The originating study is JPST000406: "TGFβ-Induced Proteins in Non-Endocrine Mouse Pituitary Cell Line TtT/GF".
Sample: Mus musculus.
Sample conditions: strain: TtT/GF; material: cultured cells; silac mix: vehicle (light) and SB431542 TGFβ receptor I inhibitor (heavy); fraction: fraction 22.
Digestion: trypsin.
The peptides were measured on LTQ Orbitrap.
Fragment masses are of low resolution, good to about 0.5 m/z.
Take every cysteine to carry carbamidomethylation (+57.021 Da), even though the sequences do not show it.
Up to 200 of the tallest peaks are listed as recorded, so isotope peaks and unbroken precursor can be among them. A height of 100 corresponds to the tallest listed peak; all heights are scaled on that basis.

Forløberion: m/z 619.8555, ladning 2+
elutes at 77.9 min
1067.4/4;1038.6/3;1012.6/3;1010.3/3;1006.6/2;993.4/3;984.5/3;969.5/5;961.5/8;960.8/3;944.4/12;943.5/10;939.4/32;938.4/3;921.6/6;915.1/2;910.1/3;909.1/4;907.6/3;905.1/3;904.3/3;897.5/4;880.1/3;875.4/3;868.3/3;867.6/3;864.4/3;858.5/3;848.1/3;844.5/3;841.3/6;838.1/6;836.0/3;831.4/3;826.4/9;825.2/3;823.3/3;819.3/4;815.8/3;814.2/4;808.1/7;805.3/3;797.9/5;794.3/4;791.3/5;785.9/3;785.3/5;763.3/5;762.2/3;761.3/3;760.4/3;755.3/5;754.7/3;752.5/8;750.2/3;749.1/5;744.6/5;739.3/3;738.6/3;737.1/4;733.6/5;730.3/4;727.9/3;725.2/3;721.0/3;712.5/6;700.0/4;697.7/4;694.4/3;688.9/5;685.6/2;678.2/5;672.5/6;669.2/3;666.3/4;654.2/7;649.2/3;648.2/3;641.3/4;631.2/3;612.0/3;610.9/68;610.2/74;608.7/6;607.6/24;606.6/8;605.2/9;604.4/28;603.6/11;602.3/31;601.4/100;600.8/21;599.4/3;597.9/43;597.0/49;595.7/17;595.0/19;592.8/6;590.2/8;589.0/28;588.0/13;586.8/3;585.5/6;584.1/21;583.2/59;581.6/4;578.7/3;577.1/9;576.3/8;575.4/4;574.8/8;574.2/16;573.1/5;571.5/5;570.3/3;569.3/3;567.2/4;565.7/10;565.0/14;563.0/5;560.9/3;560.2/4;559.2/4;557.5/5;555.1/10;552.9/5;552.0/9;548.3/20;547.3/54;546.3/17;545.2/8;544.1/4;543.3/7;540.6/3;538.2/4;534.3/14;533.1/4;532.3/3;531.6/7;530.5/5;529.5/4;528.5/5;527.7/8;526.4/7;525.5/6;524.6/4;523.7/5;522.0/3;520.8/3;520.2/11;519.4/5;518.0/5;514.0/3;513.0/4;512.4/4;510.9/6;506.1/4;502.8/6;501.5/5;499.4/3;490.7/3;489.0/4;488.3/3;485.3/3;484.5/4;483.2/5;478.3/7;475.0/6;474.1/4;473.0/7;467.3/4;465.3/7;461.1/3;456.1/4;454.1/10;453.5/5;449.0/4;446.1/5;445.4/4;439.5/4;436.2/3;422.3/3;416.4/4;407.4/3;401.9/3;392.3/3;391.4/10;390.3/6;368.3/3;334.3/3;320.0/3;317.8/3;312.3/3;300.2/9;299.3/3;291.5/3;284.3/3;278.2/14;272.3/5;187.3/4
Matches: {"LWIANYSLPR(+6)": "99%"}
Mods: a heavy SILAC label on R10; Formula: C53[13C]6H89N15O14; Monoisotopic mass: 1237.6915 Da; Mass error: +4.0 ppm; Explained intensity: 11%; Bond coverage: 5 of 9; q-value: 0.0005; Protein match: U4/U6 small nuclear ribonucleoprotein Prp4 (Prpf4, Q9DAW6); Protein positions: 178-187; Taxon: Mus musculus; Order not shown by the fragments: L1-W2, A4-Y6, P9-R10
Interpreted peaks:
- 610.9: parent-H2O++
- 939.4: y(8)
- 278.2: y(2)
- 944.4: b(8)-NH3
- 391.4: y(3)
- 943.5: b(8)-H2O
- 300.2: b(2)
- 826.4: y(7)
- 961.5: b(8)
- 478.3: y(4)
- 392.3: y(3) 13C